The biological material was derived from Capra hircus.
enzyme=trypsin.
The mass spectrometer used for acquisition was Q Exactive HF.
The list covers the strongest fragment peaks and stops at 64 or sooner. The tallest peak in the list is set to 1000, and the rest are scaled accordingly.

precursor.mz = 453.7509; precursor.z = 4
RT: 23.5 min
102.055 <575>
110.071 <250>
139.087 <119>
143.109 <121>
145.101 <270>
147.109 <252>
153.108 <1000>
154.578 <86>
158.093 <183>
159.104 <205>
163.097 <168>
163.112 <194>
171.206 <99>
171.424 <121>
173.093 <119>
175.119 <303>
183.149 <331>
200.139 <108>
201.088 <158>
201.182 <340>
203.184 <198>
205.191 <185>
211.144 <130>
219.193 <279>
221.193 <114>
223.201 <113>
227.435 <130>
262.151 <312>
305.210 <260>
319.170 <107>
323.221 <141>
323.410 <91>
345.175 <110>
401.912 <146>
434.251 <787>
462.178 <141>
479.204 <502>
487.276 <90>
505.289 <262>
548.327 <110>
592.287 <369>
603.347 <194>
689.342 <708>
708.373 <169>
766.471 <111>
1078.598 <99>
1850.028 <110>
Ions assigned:
434.251: b1
689.342: y6
102.055: imm E
479.204: y4
592.287: y5
175.119: y1
505.289: b2
305.210: cleaved tag
158.093: y1-NH3
462.178: y4-NH3
345.175: y6++
319.170: y3
487.276: b2-H2O
Best match: (itraq8)-EAEGK(itraq8)PLC(cam)SGR
Conf.: very strong
PTMs: an iTRAQ 8-plex tag on the N-terminus, an iTRAQ 8-plex tag on K5 and carbamidomethylation on C8
Precursor error: -4.2 ppm
Intensity explained: 40%
Bond coverage: 7 of 10
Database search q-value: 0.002